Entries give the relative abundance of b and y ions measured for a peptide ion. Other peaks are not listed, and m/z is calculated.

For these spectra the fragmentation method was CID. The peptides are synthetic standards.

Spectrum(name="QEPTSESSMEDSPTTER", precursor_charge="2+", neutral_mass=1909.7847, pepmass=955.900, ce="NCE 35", mz=[304.162, 405.209, 603.310, 672.284, 690.342, 728.299, 759.316, 805.369, 827.349, 891.870, 934.411, 977.388, 1065.452, 1106.431, 1152.484, 1221.458, 1239.516, 1308.490, 1368.558, 1455.590, 1653.691, 1736.680], rel_int=[1, 3, 25, 3, 31, 1, 2, 18, 100, 1, 24, 2, 11, 3, 14, 11, 28, 4, 6, 5, 11, 1], ann=["y2", "y3", "y5", "b6", "y6", "y13^2+", "b7", "y7", "y15^2+", "y16^2+", "y8", "b9", "y9", "b10", "y10", "b11", "y11", "b12", "y12", "y13", "y15", "b16"])

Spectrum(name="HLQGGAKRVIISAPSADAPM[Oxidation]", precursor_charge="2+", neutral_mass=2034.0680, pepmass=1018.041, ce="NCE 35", mz=[334.143, 564.289, 587.364, 666.399, 692.384, 704.292, 758.441, 775.329, 793.960, 848.485, 851.473, 862.361, 886.992, 892.970, 935.518, 947.553, 949.512, 975.445, 1060.637, 1173.721, 1260.754, 1331.791, 1343.699, 1471.794, 1586.912, 1656.874, 1701.939, 1772.977, 1784.932], rel_int=[4, 2, 1, 3, 2, 19, 2, 5, 7, 3, 100, 7, 77, 6, 11, 4, 5, 4, 14, 31, 4, 42, 4, 2, 2, 3, 15, 15, 1], ann=["y3", "b6", "b11^2+", "b13^2+", "b7", "y7", "b15^2+", "y8", "b16^2+", "b8", "b17^2+", "y9", "b18^2+", "y18^2+", "b19^2+", "b9", "y19^2+", "y10", "b10", "b11", "b12", "b13", "y13", "y14", "b16", "y17", "b17", "b18", "y18"])

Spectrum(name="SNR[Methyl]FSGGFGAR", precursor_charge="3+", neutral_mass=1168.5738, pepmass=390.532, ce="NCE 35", mz=[175.119, 202.082, 225.627, 246.156, 254.137, 260.137, 282.648, 303.178, 303.653, 326.164, 332.164, 360.675, 372.199, 399.698, 434.209, 450.246, 462.720, 484.757, 498.238, 507.267, 519.267, 541.778, 564.289, 606.299, 651.321, 663.321, 720.342], rel_int=[2, 4, 23, 18, 12, 8, 17, 100, 15, 8, 7, 15, 14, 1, 27, 26, 2, 28, 2, 21, 7, 8, 31, 14, 8, 9, 7], ann=["y1", "b2", "y4^2+", "y2", "y5^2+", "b4^2+", "y6^2+", "y3", "b5^2+", "y7^2+", "b6^2+", "b7^2+", "b3", "y8^2+", "b8^2+", "y4", "b9^2+", "y9^2+", "b10^2+", "y5", "b4", "y10^2+", "y6", "b5", "y7", "b6", "b7"])

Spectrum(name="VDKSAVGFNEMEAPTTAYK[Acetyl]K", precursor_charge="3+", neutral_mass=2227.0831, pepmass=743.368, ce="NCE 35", mz=[317.218, 377.211, 425.737, 430.230, 461.256, 480.282, 501.267, 524.259, 551.319, 589.779, 591.297, 600.335, 652.366, 654.300, 655.818, 657.357, 689.819, 712.840, 753.414, 786.374, 788.869, 804.425, 814.885, 839.393, 850.467, 864.419, 874.912, 899.938, 918.468, 921.504, 943.454, 956.443, 1007.501, 1041.496, 1047.510, 1050.547, 1178.551, 1181.587, 1307.594, 1310.630, 1378.631], rel_int=[7, 1, 31, 3, 11, 11, 5, 4, 12, 9, 3, 17, 14, 16, 3, 4, 44, 6, 6, 2, 3, 8, 17, 3, 100, 8, 4, 2, 3, 26, 2, 4, 7, 19, 7, 25, 5, 5, 7, 1, 11], ann=["y2", "y6^2+", "y7^2+", "b4", "y8^2+", "y3", "b5", "b10^2+", "y4", "b11^2+", "y10^2+", "b6", "y5", "b12^2+", "y11^2+", "b7", "b13^2+", "y12^2+", "y6", "y13^2+", "b15^2+", "b8", "y14^2+", "b16^2+", "y7", "y15^2+", "b17^2+", "y16^2+", "b9", "y8", "y17^2+", "b18^2+", "y18^2+", "b19^2+", "b10", "y9", "b11", "y10", "b12", "y11", "b13"])

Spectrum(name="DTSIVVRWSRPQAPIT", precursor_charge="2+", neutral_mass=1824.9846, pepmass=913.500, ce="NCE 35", mz=[330.202, 401.239, 516.266, 600.828, 626.351, 655.870, 705.404, 713.383, 748.902, 761.946, 771.436, 782.452, 797.428, 805.462, 853.970, 855.986, 869.484, 957.515, 1044.547, 1055.563, 1200.648], rel_int=[1, 1, 1, 1, 4, 2, 1, 3, 3, 2, 4, 7, 7, 7, 30, 100, 6, 1, 3, 8, 4], ann=["y3", "y4", "b5", "b10^2+", "y6", "y11^2+", "y12^2+", "b12^2+", "b13^2+", "y13^2+", "b7", "y7", "b14^2+", "y14^2+", "b15^2+", "y15^2+", "y8", "b8", "b9", "y9", "b10"])

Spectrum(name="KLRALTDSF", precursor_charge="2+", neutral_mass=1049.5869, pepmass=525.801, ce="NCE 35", mz=[166.086, 242.186, 253.118, 342.232, 368.145, 398.287, 399.745, 405.211, 443.261, 469.325, 582.277, 653.314, 683.456, 798.483, 809.415, 885.515, 922.499], rel_int=[11, 1, 26, 6, 5, 9, 100, 2, 72, 7, 23, 2, 7, 41, 11, 10, 17], ann=["y1", "b2", "y2", "b6^2+", "y3", "b3", "b7^2+", "y7^2+", "b8^2+", "b4", "y5", "y6", "b6", "b7", "y7", "b8", "y8"])

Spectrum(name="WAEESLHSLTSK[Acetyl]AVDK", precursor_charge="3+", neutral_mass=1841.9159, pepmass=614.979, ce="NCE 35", mz=[258.124, 262.140, 301.679, 345.195, 361.208, 387.166, 395.719, 427.196, 432.245, 470.712, 495.777, 516.209, 527.254, 564.306, 577.777, 602.351, 603.241, 620.848, 664.364, 689.383, 706.346, 716.325, 728.886, 741.865, 790.430, 791.399, 793.407, 828.926, 848.912, 853.384, 903.515, 940.416, 990.547, 1053.500, 1127.605], rel_int=[11, 4, 1, 3, 3, 5, 10, 3, 8, 3, 4, 3, 8, 12, 7, 19, 100, 2, 17, 24, 3, 2, 21, 3, 41, 16, 83, 77, 6, 2, 5, 1, 8, 2, 1], ann=["b2", "y2", "y5^2+", "y6^2+", "y3", "b3", "y7^2+", "b7^2+", "y4", "b8^2+", "y9^2+", "b4", "b9^2+", "y10^2+", "b10^2+", "y5", "b5", "y11^2+", "y12^2+", "y6", "b12^2+", "b6", "y13^2+", "b13^2+", "y7", "b14^2+", "y14^2+", "y15^2+", "b15^2+", "b7", "y8", "b8", "y9", "b9", "y10"])

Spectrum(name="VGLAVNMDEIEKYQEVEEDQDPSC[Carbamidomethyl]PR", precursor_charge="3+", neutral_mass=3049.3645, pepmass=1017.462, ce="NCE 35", mz=[341.218, 432.202, 440.287, 519.234, 554.330, 616.287, 616.746, 650.334, 666.280, 685.370, 730.802, 731.314, 731.866, 794.831, 795.895, 800.397, 859.373, 860.417, 876.362, 909.951, 929.440, 940.410, 974.400, 1004.931, 1038.993, 1042.524, 1061.473, 1096.507, 1103.442, 1125.995, 1160.536, 1171.566, 1183.508, 1218.050, 1232.485, 1249.028, 1266.576, 1299.661, 1306.050, 1310.092, 1331.553, 1355.584, 1390.107, 1391.103, 1438.634, 1447.645, 1460.596, 1462.725, 1588.654, 1590.783, 1719.826, 1751.718, 1818.894, 1947.937], rel_int=[3, 7, 3, 4, 1, 100, 35, 2, 2, 2, 2, 34, 14, 3, 9, 3, 17, 28, 4, 20, 4, 10, 51, 4, 11, 8, 5, 21, 27, 4, 29, 11, 13, 90, 34, 10, 3, 6, 38, 11, 12, 18, 37, 47, 2, 1, 7, 10, 1, 7, 8, 1, 9, 2], ann=["b4", "y3", "b5", "y4", "b6", "y5", "y10^2+", "b12^2+", "y11^2+", "b7", "y12^2+", "y6", "b13^2+", "y13^2+", "b14^2+", "b8", "y7", "b15^2+", "y14^2+", "b16^2+", "b9", "y15^2+", "y8", "y16^2+", "b18^2+", "b10", "y17^2+", "b19^2+", "y9", "y18^2+", "b20^2+", "b11", "y19^2+", "b21^2+", "y10", "y20^2+", "b22^2+", "b12", "y21^2+", "b23^2+", "y11", "y22^2+", "b24^2+", "y23^2+", "b25^2+", "y24^2+", "y12", "b13", "y13", "b14", "b15", "y14", "b16", "b17"])

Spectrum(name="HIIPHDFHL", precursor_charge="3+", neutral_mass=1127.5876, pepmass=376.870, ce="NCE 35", mz=[132.102, 251.150, 269.161, 299.677, 334.661, 357.190, 364.234, 383.188, 416.229, 430.724, 439.730, 461.287, 496.272, 499.254, 531.256, 598.346, 668.315, 713.373, 765.368, 860.441], rel_int=[20, 22, 9, 45, 13, 50, 24, 27, 23, 12, 17, 15, 7, 100, 50, 1, 8, 5, 9, 12], ann=["y1", "b2", "y2", "b5^2+", "y5^2+", "b6^2+", "b3", "y6^2+", "y3", "b7^2+", "y7^2+", "b4", "y8^2+", "b8^2+", "y4", "b5", "y5", "b6", "y6", "b7"])

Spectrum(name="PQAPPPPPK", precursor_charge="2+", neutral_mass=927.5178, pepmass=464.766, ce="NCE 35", mz=[147.113, 226.119, 244.166, 297.156, 316.692, 341.218, 352.211, 394.208, 416.240, 438.271, 491.261, 535.324, 588.314, 632.377, 685.367, 703.414, 782.420, 831.472], rel_int=[3, 65, 8, 62, 5, 13, 1, 6, 6, 22, 5, 13, 8, 100, 7, 83, 2, 4], ann=["y1", "b2", "y2", "b3", "y6^2+", "y3", "y7^2+", "b4", "y8^2+", "y4", "b5", "y5", "b6", "y6", "b7", "y7", "b8", "y8"])

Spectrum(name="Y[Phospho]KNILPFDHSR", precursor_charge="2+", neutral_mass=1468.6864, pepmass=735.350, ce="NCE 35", mz=[262.151, 331.156, 372.132, 399.210, 486.175, 514.237, 549.788, 599.259, 604.779, 613.836, 648.295, 661.305, 712.343, 758.358, 809.396, 871.442, 956.464, 984.526, 1071.491, 1098.569, 1208.550, 1295.582], rel_int=[2, 1, 8, 16, 4, 4, 1, 12, 3, 2, 2, 4, 55, 100, 1, 27, 3, 7, 16, 9, 4, 2], ann=["y2", "y5^2+", "b2", "y3", "b3", "y4", "y9^2+", "b4", "b9^2+", "y10^2+", "b10^2+", "y5", "b5", "y6", "b6", "y7", "b7", "y8", "b8", "y9", "b9", "b10"])